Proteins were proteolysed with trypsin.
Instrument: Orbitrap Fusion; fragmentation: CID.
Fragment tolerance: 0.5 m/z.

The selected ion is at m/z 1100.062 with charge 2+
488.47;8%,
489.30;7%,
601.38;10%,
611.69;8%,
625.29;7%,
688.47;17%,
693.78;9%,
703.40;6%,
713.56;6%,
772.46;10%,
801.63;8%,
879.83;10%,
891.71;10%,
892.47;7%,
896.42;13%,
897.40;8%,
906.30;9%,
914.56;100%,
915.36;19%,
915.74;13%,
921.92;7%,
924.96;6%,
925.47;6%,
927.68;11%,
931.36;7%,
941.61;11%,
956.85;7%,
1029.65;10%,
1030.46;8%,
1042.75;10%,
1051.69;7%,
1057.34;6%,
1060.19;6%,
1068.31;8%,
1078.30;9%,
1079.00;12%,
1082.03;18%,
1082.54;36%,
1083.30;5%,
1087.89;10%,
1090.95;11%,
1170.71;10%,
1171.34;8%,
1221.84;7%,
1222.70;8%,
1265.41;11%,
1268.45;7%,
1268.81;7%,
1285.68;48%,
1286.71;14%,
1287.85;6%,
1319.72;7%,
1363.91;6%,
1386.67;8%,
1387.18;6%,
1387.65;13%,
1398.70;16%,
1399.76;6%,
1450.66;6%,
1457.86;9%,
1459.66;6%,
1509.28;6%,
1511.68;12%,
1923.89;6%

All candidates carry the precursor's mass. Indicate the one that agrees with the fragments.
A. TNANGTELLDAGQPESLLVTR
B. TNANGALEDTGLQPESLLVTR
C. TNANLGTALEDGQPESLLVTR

Best fit: A
Looking at matched b and y ions, we get 13 for A, 9 for B and 9 for C.

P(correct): 99%
Fragment assignments: {"488.47": "y4", "601.38": "y5", "688.47": "y6 or b7", "801.63": "b8", "896.42": "b9-18", "914.56": "y8 or b9", "1029.65": "b10", "1030.46": "b10 iso1", "1042.75": "y9", "1082.54": "b11-18", "1090.95": "precursor-18(2+)", "1170.71": "y11", "1285.68": "y12", "1286.71": "y12 iso1", "1398.70": "y13", "1399.76": "y13 iso1", "1511.68": "b15", "1923.89": "b19"}